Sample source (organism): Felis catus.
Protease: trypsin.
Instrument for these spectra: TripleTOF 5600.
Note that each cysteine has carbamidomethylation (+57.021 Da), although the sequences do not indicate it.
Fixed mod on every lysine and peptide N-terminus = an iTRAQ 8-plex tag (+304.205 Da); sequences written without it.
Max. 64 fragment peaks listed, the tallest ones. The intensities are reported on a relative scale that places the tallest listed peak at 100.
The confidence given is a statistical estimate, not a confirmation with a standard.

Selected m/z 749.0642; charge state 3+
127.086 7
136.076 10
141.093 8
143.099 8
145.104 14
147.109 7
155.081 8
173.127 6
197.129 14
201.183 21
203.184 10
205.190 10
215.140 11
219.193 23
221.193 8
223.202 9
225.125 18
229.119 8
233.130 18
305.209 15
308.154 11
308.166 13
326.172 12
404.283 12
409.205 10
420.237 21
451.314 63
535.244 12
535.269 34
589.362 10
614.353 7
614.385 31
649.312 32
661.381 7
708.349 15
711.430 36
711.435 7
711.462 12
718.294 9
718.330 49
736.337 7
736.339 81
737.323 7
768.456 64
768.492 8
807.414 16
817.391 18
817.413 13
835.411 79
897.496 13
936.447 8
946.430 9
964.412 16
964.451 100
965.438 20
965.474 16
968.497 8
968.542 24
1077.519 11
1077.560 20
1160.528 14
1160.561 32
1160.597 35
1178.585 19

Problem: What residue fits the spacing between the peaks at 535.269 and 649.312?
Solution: The gap equals 114.043 and corresponds to asparagine (N), which has a residue mass of 114.043.

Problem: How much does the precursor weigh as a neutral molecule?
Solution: 2244.171 Da; that is (m/z − 1.00728) times 3.

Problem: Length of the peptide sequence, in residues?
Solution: 15 amino acid residues.

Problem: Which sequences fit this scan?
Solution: DDNSVELTVAEGPYK (prob. 0.99)

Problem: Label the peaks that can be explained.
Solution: 127.086 is int. GP-CO, 136.076 is Y immonium, 155.081 is int. GP, 197.129 is int. LT-H2O, 215.140 is int. LT, 229.119 is int. VE, 420.237 is b1, 451.314 is y1, 535.269 is b2, 614.385 is y2, 649.312 is b3, 708.349 is a4, 711.435 is y3, 718.330 is b4-H2O, 736.339 is b4, 768.456 is y4, 807.414 is a5, 817.391 is b5-H2O, 835.411 is b5, 897.496 is y5, 946.430 is b6-H2O, 964.451 is b6, 968.542 is y6, 1077.519 is b7, 1160.561 is b8-H2O, 1178.585 is b8

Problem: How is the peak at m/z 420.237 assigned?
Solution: Assignment for m/z 420.237: b1, i.e. the first residue (D), charge 1+.

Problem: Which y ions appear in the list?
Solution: y1, y2, y3, y4, y5 and y6.

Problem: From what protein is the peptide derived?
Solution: Glucosidase II alpha subunit (GANAB, A0ABI8ARR4), residues 134 to 148.

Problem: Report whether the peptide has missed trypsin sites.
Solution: Count: 0.